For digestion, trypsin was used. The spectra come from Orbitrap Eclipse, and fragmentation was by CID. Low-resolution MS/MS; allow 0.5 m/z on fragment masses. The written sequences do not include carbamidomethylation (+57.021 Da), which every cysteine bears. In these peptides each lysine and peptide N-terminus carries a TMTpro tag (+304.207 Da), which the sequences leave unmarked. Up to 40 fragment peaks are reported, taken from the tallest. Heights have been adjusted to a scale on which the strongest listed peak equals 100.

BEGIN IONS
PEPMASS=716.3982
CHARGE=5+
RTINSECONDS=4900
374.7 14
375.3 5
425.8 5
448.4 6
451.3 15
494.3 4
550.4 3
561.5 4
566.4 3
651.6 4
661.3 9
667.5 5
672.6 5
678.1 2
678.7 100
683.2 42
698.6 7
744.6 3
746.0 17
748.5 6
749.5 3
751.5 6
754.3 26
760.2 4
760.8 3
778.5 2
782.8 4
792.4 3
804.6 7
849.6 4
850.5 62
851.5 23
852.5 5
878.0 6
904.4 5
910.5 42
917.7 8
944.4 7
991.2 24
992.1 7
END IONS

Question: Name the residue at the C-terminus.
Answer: It is lysine (K).

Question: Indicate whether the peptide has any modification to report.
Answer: No, there is none to report.

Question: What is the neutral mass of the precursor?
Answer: (m/z − 1.00728) × 5 = 3576.955 Da.

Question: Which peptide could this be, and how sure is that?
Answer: AFDLVPPEAVPEQKDPDPEFPTVK
Assignment confidence: 99%

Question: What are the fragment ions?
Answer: 451.3 is y1; 550.4 is y2; 651.6 is y3; 748.5 is y4; 374.7 is y4(2+); 746.0 is y14(3+); 910.5 is y19(3+); 751.5 is b4; 850.5 is b5; 849.6 is b13(2+); 749.5 is y4 M+1; 851.5 is b5 M+1

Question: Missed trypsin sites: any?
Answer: 1, on the C-terminal side of K14.

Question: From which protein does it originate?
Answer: Phosphopentomutase (PGM2, Q96G03), residues 269 to 292.